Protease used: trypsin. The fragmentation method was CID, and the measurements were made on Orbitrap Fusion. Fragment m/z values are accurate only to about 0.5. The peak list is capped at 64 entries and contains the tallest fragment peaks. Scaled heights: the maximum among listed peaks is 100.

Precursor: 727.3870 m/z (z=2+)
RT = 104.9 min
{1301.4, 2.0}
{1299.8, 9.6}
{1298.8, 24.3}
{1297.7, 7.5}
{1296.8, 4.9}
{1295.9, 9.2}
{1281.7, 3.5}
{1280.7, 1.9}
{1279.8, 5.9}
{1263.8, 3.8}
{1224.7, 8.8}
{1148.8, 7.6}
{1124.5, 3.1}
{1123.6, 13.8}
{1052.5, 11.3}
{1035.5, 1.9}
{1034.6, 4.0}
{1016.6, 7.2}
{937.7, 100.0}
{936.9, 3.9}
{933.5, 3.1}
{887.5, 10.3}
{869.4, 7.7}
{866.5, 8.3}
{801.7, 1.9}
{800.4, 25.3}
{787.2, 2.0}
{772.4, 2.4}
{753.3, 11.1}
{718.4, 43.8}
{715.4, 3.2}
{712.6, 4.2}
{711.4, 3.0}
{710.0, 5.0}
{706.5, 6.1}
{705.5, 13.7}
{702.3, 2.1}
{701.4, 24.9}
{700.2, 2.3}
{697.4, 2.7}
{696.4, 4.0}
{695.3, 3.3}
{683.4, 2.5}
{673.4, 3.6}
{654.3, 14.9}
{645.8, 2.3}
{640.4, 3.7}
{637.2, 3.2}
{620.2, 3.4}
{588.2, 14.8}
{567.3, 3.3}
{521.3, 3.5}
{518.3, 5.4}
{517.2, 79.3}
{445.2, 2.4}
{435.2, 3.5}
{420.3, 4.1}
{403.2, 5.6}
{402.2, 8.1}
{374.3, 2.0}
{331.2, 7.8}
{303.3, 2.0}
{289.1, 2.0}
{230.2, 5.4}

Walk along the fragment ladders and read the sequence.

The precursor's neutral mass is 1452.759 Da, given m/z 727.3870 and charge 2+.

y ions, from the C-terminus, starting at water plus a proton (19.018):
y(n) 420.3: +401.3 = a gap that this step does not resolve
y(n) 567.3: +147.0 = F
y(n) 654.3: +87.0 = S
y(n) 753.3: +99.0 = V
y(n) 866.5: +113.2 = L/I
y(n) 937.7: +71.2 = A
y(n) 1052.5: +114.8 = D
y(n) 1123.6: +71.1 = A
Remainder from the last y ion to MH+: 330.2 = T with the terminal +229.16

Start at 1.007 (a proton) and follow the b series from the N-terminus:
b1 331.2: +330.2 = T with the terminal +229.16
b2 402.2: +71.0 = A
b3 517.2: +115.0 = D
b4 588.2: +71.0 = A
b5 701.4: +113.2 = L/I
b6 800.4: +99.0 = V
b7 887.5: +87.1 = S
b8 1034.6: +147.1 = F
Mass difference, last b ion to MH+ minus H2O: 401.2 = a gap that this step does not resolve

Partial sequence: (+229.16)-TADALVSF(401.3 Da). L is written for L/I.

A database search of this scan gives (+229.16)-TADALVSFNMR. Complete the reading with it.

401.3 Da is NMR, whose residues add up to 401.185.
Total: 1452.760 Da calculated, 1452.759 Da from the precursor.

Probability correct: 99%
Interpreted peaks: y2-NH3 at 289.1, a1 at 303.3, b1 at 331.2, a2 at 374.3, b2 at 402.2, y3 at 420.3, b3 at 517.2, b3 13C at 518.3, y4 at 567.3, b4 at 588.2, y5-NH3 at 637.2, y5 at 654.3, a5 at 673.4, b5-H2O at 683.4, b5 at 701.4, b5 13C at 702.3, precursor-H2O++ at 718.4, y6 at 753.3, a6 at 772.4, b6 at 800.4, y7 at 866.5, b7-H2O at 869.4, b7 at 887.5, y8 at 937.7, b8-H2O at 1016.6, b8 at 1034.6, y9 at 1052.5, y10 at 1123.6, y10 13C at 1124.5